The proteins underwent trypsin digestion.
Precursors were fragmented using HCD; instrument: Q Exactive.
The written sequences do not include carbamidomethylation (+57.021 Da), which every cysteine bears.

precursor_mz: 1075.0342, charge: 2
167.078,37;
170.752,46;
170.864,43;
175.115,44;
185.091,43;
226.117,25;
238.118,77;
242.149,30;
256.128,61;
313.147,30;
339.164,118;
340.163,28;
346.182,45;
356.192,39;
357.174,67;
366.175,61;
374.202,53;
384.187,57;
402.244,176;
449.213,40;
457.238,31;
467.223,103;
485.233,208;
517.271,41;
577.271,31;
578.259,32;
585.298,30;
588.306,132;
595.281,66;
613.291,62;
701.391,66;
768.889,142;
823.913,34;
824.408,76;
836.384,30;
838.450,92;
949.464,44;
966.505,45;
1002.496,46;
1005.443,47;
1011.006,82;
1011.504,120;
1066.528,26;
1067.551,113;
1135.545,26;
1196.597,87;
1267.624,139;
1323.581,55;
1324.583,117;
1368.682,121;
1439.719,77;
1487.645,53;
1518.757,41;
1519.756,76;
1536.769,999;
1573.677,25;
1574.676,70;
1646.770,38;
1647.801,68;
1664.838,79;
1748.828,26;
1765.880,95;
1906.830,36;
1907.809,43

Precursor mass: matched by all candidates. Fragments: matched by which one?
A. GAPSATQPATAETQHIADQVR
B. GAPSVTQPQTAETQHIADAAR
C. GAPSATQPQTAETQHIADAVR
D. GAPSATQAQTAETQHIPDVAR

A, namely GAPSATQPATAETQHIADQVR.

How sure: secure, 99%
Assignments: 185.09 is int. PS, 226.12 is b3, 238.12 is int. APS-H2O, 256.13 is int. APS, 313.15 is b4, 356.19 is a5, 357.17 is int. PSAT, 366.18 is b5-H2O, 384.19 is b5, 402.24 is y3, 457.24 is a6, 467.22 is b6-H2O, 485.23 is b6, 517.27 is y4, 585.30 is a7, 588.31 is y5, 595.28 is b7-H2O, 613.29 is b7, 701.39 is y6, 768.89 is y14²⁺, 823.91 is y15-H2O²⁺, 824.41 is y15-NH3²⁺, 838.45 is y7, 966.51 is y8, 1002.50 is y19-NH3²⁺, 1011.01 is y19²⁺, 1011.50 is y19²⁺+i, 1067.55 is y9, 1196.60 is y10, 1267.62 is y11, 1368.68 is y12, 1439.72 is y13, 1518.76 is y14-H2O, 1519.76 is y14-NH3, 1536.77 is y14, 1647.80 is y15-NH3, 1664.84 is y15, 1765.88 is y16